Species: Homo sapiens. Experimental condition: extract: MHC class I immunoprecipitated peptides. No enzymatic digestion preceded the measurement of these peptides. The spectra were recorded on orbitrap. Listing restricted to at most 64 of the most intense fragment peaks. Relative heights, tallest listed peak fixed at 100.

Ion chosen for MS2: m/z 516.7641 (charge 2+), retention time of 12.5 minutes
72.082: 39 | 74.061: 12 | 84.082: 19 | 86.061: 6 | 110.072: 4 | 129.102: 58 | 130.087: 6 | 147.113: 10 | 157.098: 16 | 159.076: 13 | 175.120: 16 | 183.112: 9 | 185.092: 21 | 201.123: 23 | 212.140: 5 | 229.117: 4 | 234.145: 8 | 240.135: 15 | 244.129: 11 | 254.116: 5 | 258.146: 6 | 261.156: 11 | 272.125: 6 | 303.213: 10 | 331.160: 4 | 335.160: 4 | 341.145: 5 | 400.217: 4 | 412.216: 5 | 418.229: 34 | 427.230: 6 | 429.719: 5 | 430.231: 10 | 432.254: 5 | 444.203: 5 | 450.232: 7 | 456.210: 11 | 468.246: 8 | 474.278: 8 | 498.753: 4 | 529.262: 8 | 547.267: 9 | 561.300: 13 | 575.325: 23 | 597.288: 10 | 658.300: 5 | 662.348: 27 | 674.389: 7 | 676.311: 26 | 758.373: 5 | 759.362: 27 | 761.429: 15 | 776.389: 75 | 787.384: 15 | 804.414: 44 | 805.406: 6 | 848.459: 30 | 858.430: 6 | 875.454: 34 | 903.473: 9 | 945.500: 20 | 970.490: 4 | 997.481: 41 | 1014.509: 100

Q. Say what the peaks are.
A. 147.113 (y1) | 234.145 (y2) | 418.229 (y4) | 547.267 (y5) | 676.311 (y6) | 804.414 (y7) | 903.473 (y8) | 229.117 (b2) | 129.102 (y1-H2O) | 130.087 (y1-NH3) | 400.217 (y4-H2O) | 529.262 (y5-H2O) | 658.300 (y6-H2O) | 787.384 (y7-NH3) | 468.246 (b4-H2O) | 597.288 (b5-H2O) | 201.123 (a2) | 272.125 (int PSS) | 72.082 (V immonium) | 84.082 (K-NH3 immonium)

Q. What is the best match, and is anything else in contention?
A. EVKEEPSSK (0.99)

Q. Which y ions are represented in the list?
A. y1, y2, y4, y5, y6, y7 and y8.

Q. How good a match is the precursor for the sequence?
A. The error is +0.1 ppm, given a calculated m/z of 516.7640.

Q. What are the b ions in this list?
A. b2.